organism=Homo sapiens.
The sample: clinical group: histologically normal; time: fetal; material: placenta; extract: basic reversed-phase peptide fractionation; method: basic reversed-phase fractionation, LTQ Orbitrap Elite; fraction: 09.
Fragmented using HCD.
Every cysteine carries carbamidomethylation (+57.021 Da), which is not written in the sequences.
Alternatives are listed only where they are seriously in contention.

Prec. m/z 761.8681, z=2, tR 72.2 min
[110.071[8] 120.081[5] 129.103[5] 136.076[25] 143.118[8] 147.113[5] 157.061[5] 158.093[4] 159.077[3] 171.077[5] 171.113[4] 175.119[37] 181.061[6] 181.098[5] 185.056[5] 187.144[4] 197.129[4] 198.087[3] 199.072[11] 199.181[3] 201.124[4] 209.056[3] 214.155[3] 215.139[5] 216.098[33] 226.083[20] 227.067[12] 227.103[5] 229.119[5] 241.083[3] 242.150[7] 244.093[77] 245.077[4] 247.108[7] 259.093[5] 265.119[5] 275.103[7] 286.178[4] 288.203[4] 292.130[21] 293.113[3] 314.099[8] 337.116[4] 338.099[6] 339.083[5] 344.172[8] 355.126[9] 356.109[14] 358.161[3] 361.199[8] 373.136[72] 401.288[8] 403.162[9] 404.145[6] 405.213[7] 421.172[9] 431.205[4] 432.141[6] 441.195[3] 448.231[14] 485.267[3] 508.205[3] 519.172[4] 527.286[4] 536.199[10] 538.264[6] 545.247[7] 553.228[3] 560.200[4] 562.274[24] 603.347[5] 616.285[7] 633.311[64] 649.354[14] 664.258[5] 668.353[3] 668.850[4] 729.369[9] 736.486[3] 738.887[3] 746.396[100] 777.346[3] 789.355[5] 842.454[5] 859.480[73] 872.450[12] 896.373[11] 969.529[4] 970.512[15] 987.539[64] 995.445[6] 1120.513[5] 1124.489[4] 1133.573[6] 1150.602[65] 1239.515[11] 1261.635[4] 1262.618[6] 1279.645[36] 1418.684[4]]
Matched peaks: 175.119 is y1 +R | 361.199 is y2 +W | 448.231 is y3 +S | 562.274 is y4 +N | 633.311 is y5 +A | 746.396 is y6 +L | 859.480 is y7 +I | 987.539 is y8 +Q | 1150.602 is y9 +Y | 1279.645 is y10 +E | 244.093 is b2 +NE | 373.136 is b3 +E | 536.199 is b4 +Y | 664.258 is b5 +Q | 777.346 is b6 +I | 158.093 is y1-NH3 | 344.172 is y2-NH3 | 431.205 is y3-NH3 | 545.247 is y4-NH3 | 616.285 is y5-NH3 | 729.369 is y6-NH3 | 842.454 is y7-NH3 | 969.529 is y8-H2O | 970.512 is y8-NH3 | 485.267 is y8-H2O++ | 1133.573 is y9-NH3 | 1261.635 is y10-H2O | 1262.618 is y10-NH3 | 226.083 is b2-H2O | 227.067 is b2-NH3 | 355.126 is b3-H2O | 356.109 is b3-NH3 | 519.172 is b4-NH3 | 216.098 is a2 | 508.205 is a4 | 214.155 is internal QI-CO | 241.083 is internal EE-H2O | 242.150 is internal QI | 259.093 is internal EE | 265.119 is internal EY-CO | 275.103 is internal EY-H2O | 292.130 is internal YQ | 293.113 is internal EY | 403.162 is internal EYQ-H2O | 405.213 is internal YQI | 421.172 is internal EYQ | 136.076 is imm Y
Call: NEEYQILANSWR
How sure: near certain
Modifications: none
Theoretical neutral mass: 1521.7212 Da
Bond coverage: 10 of 11
From protein: Dolichyl-diphosphooligosaccharide--protein glycosyltransferase subunit TUSC3 (TUSC3, Q13454)
Neutral mass: 1521.722 Da